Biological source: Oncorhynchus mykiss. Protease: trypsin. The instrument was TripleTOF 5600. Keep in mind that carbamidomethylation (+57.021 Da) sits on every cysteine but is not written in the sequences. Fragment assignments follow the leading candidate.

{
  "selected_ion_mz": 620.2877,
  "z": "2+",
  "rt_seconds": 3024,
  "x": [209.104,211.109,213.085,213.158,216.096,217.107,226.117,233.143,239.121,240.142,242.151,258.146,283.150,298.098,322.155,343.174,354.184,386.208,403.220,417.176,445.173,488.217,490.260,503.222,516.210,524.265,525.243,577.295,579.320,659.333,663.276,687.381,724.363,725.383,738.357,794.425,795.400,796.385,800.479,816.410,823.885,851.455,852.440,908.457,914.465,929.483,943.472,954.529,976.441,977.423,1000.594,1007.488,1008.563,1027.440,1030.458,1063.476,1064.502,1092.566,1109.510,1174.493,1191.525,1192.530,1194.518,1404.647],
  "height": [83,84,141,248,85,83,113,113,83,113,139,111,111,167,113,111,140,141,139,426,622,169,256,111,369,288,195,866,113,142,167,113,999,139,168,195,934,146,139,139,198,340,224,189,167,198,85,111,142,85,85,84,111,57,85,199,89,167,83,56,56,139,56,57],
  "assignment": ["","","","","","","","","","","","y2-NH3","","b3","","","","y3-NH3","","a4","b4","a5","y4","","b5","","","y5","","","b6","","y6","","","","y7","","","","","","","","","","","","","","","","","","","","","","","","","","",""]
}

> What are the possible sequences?
[Gln->pyro-Glu]-QDAFAFSSQQK
Estimated probability: 0.99

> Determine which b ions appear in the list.
b3, b4, b5 and b6.

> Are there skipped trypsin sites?
Count: 0.

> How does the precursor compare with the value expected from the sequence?
A theoretical m/z of 620.2857 puts the error at +3.3 ppm.

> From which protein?
Acetyl-CoA acyltransferase 1 (acaa1, A0A8C7SQB8), residues 211 to 221.